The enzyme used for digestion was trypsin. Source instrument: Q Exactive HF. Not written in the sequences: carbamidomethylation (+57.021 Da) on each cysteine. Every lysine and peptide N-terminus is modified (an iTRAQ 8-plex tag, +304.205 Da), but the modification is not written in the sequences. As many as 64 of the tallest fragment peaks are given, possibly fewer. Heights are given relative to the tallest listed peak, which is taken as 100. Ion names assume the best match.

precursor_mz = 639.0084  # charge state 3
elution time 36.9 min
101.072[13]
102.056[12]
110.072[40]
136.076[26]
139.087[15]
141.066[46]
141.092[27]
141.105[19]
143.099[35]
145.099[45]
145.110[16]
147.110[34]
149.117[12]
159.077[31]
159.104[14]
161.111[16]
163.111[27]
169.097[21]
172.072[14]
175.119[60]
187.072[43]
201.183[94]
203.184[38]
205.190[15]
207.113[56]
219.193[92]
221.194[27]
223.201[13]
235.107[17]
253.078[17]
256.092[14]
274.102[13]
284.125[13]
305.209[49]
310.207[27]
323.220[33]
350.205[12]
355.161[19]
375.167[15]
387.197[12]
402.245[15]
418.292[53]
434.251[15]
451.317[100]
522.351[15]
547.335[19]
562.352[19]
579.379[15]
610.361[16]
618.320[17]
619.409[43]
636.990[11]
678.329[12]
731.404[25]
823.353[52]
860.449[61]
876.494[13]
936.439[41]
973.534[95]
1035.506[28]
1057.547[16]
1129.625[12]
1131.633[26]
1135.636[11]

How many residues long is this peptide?
It contains 12 residues.

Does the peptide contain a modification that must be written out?
No.

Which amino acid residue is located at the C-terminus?
Residue: lysine (K).

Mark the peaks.
451.317: y1, 522.351: y2, 619.409: y3, 310.207: y3(2+), 434.251: b1, 823.353: b5, 936.439: b6, 1035.506: b7, 102.056: imm E

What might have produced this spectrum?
{"ECGGDLVFNPAK": "high"}
Another precursor seems to contribute: IEISELNR (2+, m/z 639.37): 175.119: y1, 402.245: y3, 547.335: b2, 618.320: y5, 731.404: y6, 860.449: y7, 876.494: b5